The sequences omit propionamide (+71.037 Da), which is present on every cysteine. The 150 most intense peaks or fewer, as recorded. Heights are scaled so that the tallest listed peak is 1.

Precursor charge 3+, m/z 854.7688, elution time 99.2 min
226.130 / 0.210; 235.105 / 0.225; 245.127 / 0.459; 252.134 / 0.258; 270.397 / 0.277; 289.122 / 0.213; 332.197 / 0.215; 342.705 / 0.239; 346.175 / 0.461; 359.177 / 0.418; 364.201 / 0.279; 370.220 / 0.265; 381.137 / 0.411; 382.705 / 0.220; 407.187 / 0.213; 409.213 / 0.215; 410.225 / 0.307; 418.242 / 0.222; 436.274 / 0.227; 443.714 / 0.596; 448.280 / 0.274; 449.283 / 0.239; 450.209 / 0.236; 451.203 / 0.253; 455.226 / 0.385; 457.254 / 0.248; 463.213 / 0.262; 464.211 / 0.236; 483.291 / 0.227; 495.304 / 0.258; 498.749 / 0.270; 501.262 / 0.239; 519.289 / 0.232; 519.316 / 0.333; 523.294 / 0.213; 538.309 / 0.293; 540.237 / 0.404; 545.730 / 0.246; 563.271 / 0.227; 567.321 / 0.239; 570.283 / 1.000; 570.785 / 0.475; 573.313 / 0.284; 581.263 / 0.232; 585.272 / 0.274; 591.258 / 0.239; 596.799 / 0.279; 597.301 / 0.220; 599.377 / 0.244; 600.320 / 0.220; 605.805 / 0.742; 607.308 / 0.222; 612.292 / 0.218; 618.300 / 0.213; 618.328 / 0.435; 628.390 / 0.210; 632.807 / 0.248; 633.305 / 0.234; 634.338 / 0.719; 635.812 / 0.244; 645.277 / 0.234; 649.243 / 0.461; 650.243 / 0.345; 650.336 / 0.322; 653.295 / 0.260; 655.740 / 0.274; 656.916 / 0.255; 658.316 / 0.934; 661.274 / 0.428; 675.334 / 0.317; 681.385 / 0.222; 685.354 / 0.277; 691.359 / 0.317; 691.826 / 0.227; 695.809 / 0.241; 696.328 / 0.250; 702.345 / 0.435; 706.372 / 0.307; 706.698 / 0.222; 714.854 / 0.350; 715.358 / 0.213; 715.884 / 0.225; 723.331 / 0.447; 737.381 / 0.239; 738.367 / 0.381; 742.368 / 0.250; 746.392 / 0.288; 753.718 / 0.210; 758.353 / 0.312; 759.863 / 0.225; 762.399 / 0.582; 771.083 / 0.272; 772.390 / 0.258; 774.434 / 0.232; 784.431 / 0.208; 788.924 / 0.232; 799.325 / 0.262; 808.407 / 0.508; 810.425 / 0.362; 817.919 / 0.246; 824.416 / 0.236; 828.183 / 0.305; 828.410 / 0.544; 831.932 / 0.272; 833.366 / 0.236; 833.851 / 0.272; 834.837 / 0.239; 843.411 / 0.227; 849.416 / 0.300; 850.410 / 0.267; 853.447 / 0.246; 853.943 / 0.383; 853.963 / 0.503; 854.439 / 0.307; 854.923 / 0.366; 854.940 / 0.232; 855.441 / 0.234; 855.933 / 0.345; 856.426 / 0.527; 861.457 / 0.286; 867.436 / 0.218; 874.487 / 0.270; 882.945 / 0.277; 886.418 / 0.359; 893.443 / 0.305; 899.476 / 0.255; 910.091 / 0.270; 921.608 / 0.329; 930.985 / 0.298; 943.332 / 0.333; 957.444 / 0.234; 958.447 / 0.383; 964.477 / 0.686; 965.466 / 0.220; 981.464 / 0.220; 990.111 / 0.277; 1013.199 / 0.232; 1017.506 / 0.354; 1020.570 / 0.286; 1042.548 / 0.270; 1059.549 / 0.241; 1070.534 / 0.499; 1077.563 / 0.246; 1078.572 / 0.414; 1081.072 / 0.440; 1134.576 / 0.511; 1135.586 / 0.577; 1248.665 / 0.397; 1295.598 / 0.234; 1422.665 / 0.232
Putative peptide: EPTTESLQALCALGLAMQDATLSK
Match probability: 98%
Chemical formula: C108H184N28O39S2
Precursor error: +5.0 ppm
Explained intensity: 15%
From protein: Superkiller complex protein 3 (SKIC3, Q6PGP7)
Measured neutral mass: 2561.285 Da
Stretches of unproven order: E1-S6, C11-L13, T21-K24
Fragment ions: 448.280 y(4); 519.316 y(5); 634.338 y(6); 762.399 y(7); 893.443 y(8); 964.477 y(9); 1077.563 y(10); 1134.576 y(11); 645.277 b(6); 758.353 b(7); 886.418 b(8); 957.444 b(9); 1070.534 b(10); 1059.549 y(10)-H2O; 738.367 y(14)-NH3(2+); 540.237 b(5)-H2O; 1042.548 a(10); 1135.586 y(11) M+1
Probably mixed in: LCYVALDFEQEMATAASSSSLEK (3+, m/z 855.40): 451.203 b(3); 650.336 y(6); 808.407 y(8); 849.416 b(7)

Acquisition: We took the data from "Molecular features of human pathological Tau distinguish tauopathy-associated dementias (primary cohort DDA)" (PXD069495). The sample material stems from Homo sapiens. Experimental condition: material: cerebral cortex; clinical group: chronic traumatic encephalopathy; extract: sarkosyl-insoluble fraction. Cleaved with trypsin. Spectrometer: timsTOF Pro.